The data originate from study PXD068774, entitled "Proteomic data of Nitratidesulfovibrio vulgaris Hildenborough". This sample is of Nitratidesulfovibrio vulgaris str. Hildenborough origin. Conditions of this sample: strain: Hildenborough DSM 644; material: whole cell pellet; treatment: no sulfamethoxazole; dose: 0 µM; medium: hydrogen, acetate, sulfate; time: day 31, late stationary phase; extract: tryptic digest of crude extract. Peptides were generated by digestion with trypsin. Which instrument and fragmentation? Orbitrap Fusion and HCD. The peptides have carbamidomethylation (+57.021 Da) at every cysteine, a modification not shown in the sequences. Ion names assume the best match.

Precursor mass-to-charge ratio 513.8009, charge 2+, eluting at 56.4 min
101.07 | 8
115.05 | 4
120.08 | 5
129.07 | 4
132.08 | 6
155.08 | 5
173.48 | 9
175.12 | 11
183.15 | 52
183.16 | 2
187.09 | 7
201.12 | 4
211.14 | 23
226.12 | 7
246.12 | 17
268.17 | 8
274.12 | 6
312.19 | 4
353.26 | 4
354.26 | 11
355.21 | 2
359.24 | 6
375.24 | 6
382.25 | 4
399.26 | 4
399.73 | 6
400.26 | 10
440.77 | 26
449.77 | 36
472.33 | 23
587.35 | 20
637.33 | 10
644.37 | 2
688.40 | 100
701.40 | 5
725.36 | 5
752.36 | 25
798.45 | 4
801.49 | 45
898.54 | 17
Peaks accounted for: y1 at 175.12 | y3 at 359.24 | y4 at 472.33 | y5 at 587.35 | y6 at 688.40 | y7 at 801.49 | y8 at 898.54 | y8^2 at 449.77 | b2 at 129.07 | b3 at 226.12 | y8-18^2 at 440.77 | a2 at 101.07 | internal-PL-28 at 183.15 | internal-PL at 211.14 | internal-PLT at 312.19
Interpretation: GAPLTDLALR, 99%
Chemical formula: C45H79N13O14 | Mass error: +0.3 ppm | Bond coverage: 7 of 9 | Protein: YheO domain protein (DVU_2206, Q729Z1) | Species: Nitratidesulfovibrio vulgaris | Neutral mass: 1025.587 Da